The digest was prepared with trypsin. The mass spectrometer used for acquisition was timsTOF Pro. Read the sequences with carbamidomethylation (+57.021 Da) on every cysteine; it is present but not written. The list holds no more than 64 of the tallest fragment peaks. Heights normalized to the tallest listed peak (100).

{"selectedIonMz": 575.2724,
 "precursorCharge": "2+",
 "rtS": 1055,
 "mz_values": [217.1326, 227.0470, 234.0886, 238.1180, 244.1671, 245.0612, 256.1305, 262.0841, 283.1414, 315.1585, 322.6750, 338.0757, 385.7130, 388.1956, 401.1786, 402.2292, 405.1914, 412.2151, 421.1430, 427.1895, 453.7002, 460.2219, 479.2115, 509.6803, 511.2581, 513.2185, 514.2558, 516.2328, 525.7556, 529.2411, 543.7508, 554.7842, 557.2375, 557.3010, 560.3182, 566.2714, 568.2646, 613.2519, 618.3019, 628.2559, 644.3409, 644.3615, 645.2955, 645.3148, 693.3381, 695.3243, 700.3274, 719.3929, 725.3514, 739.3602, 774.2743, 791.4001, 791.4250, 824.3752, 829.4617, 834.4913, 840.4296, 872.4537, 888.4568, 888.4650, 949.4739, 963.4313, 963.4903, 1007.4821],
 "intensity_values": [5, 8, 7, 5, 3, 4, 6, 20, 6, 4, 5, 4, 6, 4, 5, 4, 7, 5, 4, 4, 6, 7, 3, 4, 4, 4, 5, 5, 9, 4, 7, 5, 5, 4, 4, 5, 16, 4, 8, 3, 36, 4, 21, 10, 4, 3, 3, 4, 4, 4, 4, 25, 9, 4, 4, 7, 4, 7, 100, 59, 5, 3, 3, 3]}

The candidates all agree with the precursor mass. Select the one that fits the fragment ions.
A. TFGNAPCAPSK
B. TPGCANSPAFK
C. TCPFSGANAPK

C, i.e. TCPFSGANAPK.

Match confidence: 99%
Interpreted peaks:
888.4568	y9
644.3409	y7
791.4001	y8
262.0841	b2
234.0886	a2
460.2219	internal PFSGA
283.1414	internal NAP
322.6750	y7^2+
412.2151	y4-NH3
566.2714	p-H2O^2+
516.2328	y10-NH3^2+
557.3010	y6
244.1671	y2